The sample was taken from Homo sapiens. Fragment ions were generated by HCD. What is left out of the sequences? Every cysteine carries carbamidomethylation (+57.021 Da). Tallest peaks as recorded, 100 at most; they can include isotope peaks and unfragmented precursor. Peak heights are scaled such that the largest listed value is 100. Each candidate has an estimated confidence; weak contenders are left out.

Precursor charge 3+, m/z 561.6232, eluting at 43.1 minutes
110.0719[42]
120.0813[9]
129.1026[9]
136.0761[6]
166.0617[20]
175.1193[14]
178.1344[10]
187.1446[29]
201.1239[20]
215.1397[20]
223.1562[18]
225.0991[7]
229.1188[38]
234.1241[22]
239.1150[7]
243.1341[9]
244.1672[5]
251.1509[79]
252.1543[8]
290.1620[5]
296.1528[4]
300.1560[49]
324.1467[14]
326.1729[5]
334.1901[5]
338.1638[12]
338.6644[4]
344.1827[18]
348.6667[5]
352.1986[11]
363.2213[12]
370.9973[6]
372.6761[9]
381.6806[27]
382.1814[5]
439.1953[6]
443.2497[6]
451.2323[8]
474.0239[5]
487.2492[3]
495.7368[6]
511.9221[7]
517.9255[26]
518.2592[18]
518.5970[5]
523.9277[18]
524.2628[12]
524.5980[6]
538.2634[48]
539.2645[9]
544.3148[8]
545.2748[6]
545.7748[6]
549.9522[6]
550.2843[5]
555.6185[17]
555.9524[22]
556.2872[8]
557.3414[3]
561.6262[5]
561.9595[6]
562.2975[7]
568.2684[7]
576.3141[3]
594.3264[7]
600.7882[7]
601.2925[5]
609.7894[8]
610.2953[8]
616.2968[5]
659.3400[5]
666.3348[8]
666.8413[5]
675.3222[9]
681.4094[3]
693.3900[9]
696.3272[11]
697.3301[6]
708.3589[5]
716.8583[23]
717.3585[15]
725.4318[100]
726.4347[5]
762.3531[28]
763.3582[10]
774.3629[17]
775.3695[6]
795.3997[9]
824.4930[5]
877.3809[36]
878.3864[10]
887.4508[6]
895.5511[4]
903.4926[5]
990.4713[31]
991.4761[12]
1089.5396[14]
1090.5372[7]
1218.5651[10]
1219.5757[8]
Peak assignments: 110.0719 -> immonium H, 120.0813 -> immonium F, 175.1193 -> y1, 187.1446 -> internal-TL-CO, 201.1239 -> internal-EV-CO, 215.1397 -> internal-TL, 223.1562 -> a2, 225.0991 -> internal-SH, 229.1188 -> internal-EV, 239.1150 -> internal-HT, 243.1341 -> internal-LE, 251.1509 -> b2, 252.1543 -> b2 iso1, 326.1729 -> internal-TLE-H2O, 334.1901 -> b3-H2O, 338.1638 -> y5 2+, 338.6644 -> y5 2+ iso1, 344.1827 -> internal-TLE, 352.1986 -> b3, 372.6761 -> y6-H2O 2+, 381.6806 -> y6 2+, 382.1814 -> y6 2+ iso1, 439.1953 -> y7 2+, 443.2497 -> internal-TLEV, 451.2323 -> y3, 495.7368 -> y8 2+, 523.9277 -> y13 3+, 524.2628 -> y13 3+ iso1, 524.5980 -> y13 3+ iso2, 538.2634 -> y4, 539.2645 -> y4 iso1, 545.2748 -> y9 2+, 545.7748 -> y9 2+ iso1, 555.6185 -> precursor-H2O 3+, 555.9524 -> precursor-NH3 3+, 556.2872 -> precursor-NH3 3+ iso1, 561.6262 -> precursor 3+, 561.9595 -> precursor 3+ iso1, 562.2975 -> precursor 3+ iso2, 576.3141 -> b5-H2O, 594.3264 -> b5, 600.7882 -> y10-H2O 2+, 601.2925 -> y10-H2O 2+ iso1, 609.7894 -> y10 2+, 610.2953 -> y10 2+ iso1, 666.3348 -> y11 2+, 666.8413 -> y11 2+ iso1, 675.3222 -> y5, 693.3900 -> b6, 716.8583 -> y12 2+, 717.3585 -> y12 2+ iso1, 762.3531 -> y6, 763.3582 -> y6 iso1, 877.3809 -> y7, 878.3864 -> y7 iso1, 903.4926 -> b8-H2O, 990.4713 -> y8, 991.4761 -> y8 iso1, 1089.5396 -> y9, 1090.5372 -> y9 iso1
Call: LHTLEVLDSHSFER, probability 99%
Formula: C74H115N21O24 | Source protein: Mediator of RNA polymerase II transcription subunit 12 (MED12, Q93074) | Species: Homo sapiens